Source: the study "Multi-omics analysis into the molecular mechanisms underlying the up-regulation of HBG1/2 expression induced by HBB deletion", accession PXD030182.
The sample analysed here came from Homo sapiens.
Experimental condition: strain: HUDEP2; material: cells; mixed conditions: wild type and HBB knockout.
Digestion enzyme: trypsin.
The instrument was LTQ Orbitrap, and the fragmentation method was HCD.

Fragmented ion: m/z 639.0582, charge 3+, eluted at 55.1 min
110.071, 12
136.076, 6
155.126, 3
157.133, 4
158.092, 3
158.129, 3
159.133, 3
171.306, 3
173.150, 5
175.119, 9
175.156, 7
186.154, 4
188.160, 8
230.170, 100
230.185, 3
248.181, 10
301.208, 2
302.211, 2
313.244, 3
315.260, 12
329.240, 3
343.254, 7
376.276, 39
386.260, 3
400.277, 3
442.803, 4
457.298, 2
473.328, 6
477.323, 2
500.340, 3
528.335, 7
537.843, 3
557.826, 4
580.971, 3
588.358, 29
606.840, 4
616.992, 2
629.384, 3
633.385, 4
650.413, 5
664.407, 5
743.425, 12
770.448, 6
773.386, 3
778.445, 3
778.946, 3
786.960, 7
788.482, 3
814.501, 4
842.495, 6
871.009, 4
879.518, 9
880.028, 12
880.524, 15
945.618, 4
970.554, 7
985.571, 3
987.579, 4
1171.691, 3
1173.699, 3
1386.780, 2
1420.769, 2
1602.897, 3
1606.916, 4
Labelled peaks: 376.28 y1 +K(tmt), 588.36 y3 +PD, 945.62 y4 +K(tmt), 786.96 y10 2+, 343.25 b1 +(tmt)-I, 400.28 b2 +G, 528.34 b3 +Q, 629.38 b4 +T, 743.43 b5 +N, 842.50 b6 +V, 970.55 b7 +Q, 664.41 b8 2+ +K(tmt), 770.45 b10 2+ +PD, 778.45 y10-NH3 2+, 315.26 a1, 500.34 a3, 814.50 a6, 633.39 parent-NH3 3+, 230.17 intact tag, 778.95 y10-NH3 2+ isotope
Peptide call: (tmt)-IGQTNVQK(tmt)PDK(tmt), almost certain, 99%
Mods: a TMT 6/10/11-plex tag on the N-terminus, a TMT 6/10/11-plex tag on K8 and a TMT 6/10/11-plex tag on K11; Elemental formula: C76[13C]12H150N19[15N]3O24; Calculated mass: 1914.1507 Da; Mass error: +1.1 ppm; Backbone bonds with an ion: 9 of 10; Protein match: Oxysterol-binding protein-related protein 6 (OSBPL6, Q9BZF3); Location: 78-88; Taxon: Homo sapiens; Neutral mass: 1914.153 Da; Residues the ladder does not order: P9-D10